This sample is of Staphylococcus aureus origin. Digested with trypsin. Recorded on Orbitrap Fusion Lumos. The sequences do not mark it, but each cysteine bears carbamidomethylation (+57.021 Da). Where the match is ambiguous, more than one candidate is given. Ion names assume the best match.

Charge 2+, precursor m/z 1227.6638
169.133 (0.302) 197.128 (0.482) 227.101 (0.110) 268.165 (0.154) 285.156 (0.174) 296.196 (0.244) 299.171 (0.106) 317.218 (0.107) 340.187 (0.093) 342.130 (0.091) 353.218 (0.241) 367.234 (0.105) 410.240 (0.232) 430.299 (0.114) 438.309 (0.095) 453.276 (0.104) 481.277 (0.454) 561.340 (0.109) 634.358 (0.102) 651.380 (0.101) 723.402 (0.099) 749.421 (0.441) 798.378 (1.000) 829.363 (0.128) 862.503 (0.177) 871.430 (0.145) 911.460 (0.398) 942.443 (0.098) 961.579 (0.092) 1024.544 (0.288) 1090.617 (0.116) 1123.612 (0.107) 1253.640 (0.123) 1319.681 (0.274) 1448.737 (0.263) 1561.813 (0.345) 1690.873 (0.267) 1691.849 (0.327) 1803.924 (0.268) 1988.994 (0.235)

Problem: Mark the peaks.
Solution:
317.218 → y3 +AVK
430.299 → y4 +I
561.340 → y5 +M
749.421 → y7 +ST
862.503 → y8 +I
961.579 → y9 +V
1090.617 → y10 +E
1319.681 → y12 +ND
1448.737 → y13 +E
1561.813 → y14 +L
1690.873 → y15 +E
1803.924 → y16 +I
1988.994 → y18 +NA
268.165 → b3 +GIP
367.234 → b4 +V
651.380 → b7 +VNA
634.358 → b7-NH3
285.156 → int. VNA
296.196 → int. PVV
299.171 → int. NAI
410.240 → int. PVVN
481.277 → int. PVVNA

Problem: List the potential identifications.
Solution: GIPVVNAIELENDEVISTMIAVK (secure)